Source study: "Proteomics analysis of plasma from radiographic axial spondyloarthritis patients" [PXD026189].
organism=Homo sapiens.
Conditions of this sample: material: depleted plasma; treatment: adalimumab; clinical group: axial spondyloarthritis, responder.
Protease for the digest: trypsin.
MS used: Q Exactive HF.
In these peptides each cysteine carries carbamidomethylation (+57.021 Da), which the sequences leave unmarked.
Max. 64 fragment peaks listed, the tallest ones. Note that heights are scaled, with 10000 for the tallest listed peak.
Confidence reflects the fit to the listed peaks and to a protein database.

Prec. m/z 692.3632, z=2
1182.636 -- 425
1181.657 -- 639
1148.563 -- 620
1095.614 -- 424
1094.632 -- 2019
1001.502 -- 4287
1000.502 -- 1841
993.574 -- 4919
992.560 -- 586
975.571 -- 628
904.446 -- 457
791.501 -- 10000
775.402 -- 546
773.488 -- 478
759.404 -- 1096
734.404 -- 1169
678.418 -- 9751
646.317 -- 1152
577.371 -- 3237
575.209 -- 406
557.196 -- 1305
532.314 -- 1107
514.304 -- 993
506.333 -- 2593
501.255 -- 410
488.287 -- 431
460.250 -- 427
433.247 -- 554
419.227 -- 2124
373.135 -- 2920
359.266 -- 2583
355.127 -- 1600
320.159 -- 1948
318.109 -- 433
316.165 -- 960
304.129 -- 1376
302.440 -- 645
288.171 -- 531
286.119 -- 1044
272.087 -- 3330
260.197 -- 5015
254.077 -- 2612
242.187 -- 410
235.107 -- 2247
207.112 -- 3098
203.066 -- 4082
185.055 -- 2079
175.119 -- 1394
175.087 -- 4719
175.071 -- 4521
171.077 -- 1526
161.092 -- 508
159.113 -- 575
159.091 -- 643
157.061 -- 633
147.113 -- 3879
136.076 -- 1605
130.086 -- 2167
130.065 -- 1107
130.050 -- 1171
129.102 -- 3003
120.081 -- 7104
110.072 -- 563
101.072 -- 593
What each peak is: y1 +K (147.113), y2 +L (260.197), y3 +V (359.266), y4 +F (506.333), y5 +A (577.371), y6 +T (678.418), y7 +L (791.501), y8 +W(+15.99) (993.574), y9 +T (1094.632), y10 +S (1181.657), b2 +DS (203.066), y1-H2O (129.102), y1-NH3 (130.086), y2-H2O (242.187), y7-H2O (773.488), y8-H2O (975.571), y8-H2O^2+ (488.287), b2-H2O (185.055), b3-H2O (272.087), b4-H2O (373.135), b5-H2O (575.209), a2 (175.071), internal TW(+15.99)-H2O (286.119), internal W(+15.99)L-CO (288.171), internal TW(+15.99) (304.129), internal W(+15.99)L (316.165), internal TAF (320.159), internal TAFV (419.227), internal LTAF (433.247), imm. F (120.081), imm. W (159.091)
Interpretation: DSSTW(+15.99)LTAFVLK
P(correct): 0.90
Close rivals: none close
Mods: oxidation on W5
Chemical formula: C64H98N14O20
Error: +2.6 ppm
Cleavages seen: 10 of 11
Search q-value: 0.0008
From protein: Complement C4-A (C4A, P0C0L4)
Residues: 1073-1084
Residues whose order the peaks leave open: D1-S2